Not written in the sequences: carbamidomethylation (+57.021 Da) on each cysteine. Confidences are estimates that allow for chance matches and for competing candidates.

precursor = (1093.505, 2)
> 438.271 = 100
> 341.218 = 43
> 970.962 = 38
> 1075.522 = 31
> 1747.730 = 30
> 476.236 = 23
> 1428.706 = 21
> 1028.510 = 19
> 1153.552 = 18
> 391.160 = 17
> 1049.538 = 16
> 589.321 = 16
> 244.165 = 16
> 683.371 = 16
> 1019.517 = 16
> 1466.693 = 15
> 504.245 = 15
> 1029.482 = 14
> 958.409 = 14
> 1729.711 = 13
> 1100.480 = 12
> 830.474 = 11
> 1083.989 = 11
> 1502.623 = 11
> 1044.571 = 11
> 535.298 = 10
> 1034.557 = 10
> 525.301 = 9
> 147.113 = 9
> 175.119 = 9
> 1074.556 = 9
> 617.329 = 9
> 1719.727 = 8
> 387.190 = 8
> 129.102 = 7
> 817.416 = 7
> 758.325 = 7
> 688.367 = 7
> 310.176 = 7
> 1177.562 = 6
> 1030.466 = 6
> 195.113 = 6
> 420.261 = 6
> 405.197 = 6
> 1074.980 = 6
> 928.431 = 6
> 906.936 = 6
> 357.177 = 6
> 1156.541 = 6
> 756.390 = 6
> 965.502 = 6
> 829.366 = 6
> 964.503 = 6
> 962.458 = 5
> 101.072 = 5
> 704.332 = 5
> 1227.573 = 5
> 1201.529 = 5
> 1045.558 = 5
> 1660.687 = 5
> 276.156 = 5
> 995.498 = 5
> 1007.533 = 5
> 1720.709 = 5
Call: (carb)-SDEREVAEAATGEDASSPPPK
ID confidence: 90%
Modified residues: carbamylation on the N-terminus
Formula: C88H140N26O39
Intensity explained: 33%
Backbone bonds with an ion: 9 of 20
Species: Homo sapiens
Precursor neutral mass: 2184.995 Da
Order not shown by the fragments: S1-D2, E3-E8, A10-D14, A15-S16
Explained peaks: 129.102 (y1-H2O); 147.113 (y1); 244.165 (y2); 341.218 (y3); 420.261 (y4-H2O); 438.271 (y4); 525.301 (y5); 683.371 (y7); 962.458 (y19-NH3++); 970.962 (y19++); 1156.541 (y12); 1227.573 (y13)

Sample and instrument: Sampled organism(s): Homo sapiens. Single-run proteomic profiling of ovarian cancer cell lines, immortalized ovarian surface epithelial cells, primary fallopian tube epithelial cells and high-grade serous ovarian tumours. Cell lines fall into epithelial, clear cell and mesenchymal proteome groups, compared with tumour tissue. Sample details: material: cell line; strain: KURAMOCHI. The sample was digested using trypsin. Frag. method: HCD.